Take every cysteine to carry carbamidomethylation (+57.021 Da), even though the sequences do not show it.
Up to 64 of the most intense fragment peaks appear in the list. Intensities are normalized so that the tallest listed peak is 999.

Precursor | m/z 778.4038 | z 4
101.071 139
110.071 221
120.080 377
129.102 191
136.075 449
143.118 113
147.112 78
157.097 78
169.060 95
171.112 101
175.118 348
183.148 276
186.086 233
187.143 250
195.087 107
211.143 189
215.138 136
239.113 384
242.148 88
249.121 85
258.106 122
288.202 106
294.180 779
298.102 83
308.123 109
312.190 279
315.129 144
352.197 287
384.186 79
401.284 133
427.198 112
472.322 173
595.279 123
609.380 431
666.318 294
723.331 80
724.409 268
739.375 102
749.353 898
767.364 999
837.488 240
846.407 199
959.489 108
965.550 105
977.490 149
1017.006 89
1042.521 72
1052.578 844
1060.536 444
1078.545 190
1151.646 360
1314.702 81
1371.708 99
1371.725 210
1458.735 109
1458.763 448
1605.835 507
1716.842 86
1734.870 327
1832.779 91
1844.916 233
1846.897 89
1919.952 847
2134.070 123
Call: THLQDATPLTLGQEFSGYVSQLDHALIR 0.99
Calculated monoisotopic mass: 3109.5833 Da
Mass error: +0.9 ppm
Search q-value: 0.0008
Ion assignments: y1+ 175.118, y2+ 288.202, y3+ 401.284, y4+ 472.322, y5+ 609.380, y6+ 724.409, y7+ 837.488, y8+ 965.550, y9+ 1052.578, y10+ 1151.646, y11+ 1314.702, y12+ 1371.725, y13+ 1458.763, y14+ 1605.835, y15+ 1734.870, y17+ 1919.952, y19+ 2134.070, b2+ 239.113, b3+ 352.197, b5+ 595.279, b6+ 666.318, b7+ 767.364, b7++ 384.186, b9+ 977.490, b10+ 1078.545, y15-H2O+ 1716.842, y16-H2O+ 1844.916, b7-H2O+ 749.353, b8-H2O+ 846.407, b9-H2O+ 959.489, b10-H2O+ 1060.536, LG-CO internal 143.118, LG internal 171.112, PL-CO internal 183.148, GQ internal 186.086, LT-CO internal 187.143, PL internal 211.143, LT internal 215.138, LQ internal 242.148, QE internal 258.106, TPL-H2O internal 294.180, SGY internal 308.123, TPL internal 312.190, QDA internal 315.129, imm. Q 101.071, imm. H 110.071, imm. F 120.080, imm. Y 136.075

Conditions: Peptides were generated by digestion with trypsin. Recorded on Q Exactive. These are deconvoluted peaks, so an ion of higher charge, the precursor included, can appear at its 1+ m/z.